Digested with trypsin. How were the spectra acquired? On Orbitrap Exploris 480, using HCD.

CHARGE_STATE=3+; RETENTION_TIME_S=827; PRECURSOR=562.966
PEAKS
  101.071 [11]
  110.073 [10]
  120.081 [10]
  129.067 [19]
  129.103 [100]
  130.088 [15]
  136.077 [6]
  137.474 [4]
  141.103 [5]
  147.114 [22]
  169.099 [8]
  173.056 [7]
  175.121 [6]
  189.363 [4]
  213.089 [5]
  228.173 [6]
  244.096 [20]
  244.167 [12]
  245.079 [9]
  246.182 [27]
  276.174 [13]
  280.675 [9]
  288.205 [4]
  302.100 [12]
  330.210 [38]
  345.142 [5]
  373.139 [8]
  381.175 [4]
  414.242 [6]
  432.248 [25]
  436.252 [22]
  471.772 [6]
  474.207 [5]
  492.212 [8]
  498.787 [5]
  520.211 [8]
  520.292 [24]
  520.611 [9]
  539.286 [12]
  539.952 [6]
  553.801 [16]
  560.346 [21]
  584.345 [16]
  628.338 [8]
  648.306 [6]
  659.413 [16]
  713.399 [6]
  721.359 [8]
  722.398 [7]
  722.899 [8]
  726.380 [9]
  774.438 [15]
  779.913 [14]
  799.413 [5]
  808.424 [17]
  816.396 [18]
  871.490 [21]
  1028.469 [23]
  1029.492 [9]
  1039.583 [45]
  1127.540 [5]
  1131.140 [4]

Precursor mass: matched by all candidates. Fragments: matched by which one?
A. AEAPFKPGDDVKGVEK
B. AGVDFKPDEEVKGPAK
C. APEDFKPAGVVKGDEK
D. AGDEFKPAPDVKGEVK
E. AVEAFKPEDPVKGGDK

D. b and y ions matched: 10 for A, 4 for B, 4 for C, 26 for D and 2 for E.

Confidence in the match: very strong, 99%
What each peak is:
* 101.07 = a2
* 120.08 = immonium F
* 129.07 = b2
* 129.10 = y1-18
* 130.09 = y1-17
* 141.10 = internal PA-28
* 147.11 = y1
* 169.10 = internal PA
* 173.06 = internal GD
* 213.09 = internal PD
* 228.17 = y2-18
* 244.10 = b3
* 245.08 = internal DE
* 246.18 = y2
* 276.17 = internal FK
* 280.68 = y5^2+
* 302.10 = internal GDE
* 330.21 = y6^2+
* 345.14 = a4
* 373.14 = b4
* 414.24 = y4-18
* 432.25 = y4
* 436.25 = y8^2+
* 471.77 = y9^2+
* 492.21 = a5
* 520.21 = b5
* 520.29 = y10^2+
* 539.29 = y15^3+
* 560.35 = y5
* 584.35 = y11^2+
* 648.31 = b6
* 659.41 = y6
* 713.40 = y13-18^2+
* 721.36 = b14^2+
* 722.40 = y13^2+
* 722.90 = y13^2+ 13C
* 774.44 = y7
* 779.91 = y14^2+
* 799.41 = y15-18^2+
* 808.42 = y15^2+
* 816.40 = b8
* 871.49 = y8
* 1028.47 = b10
* 1039.58 = y10
* 1127.54 = b11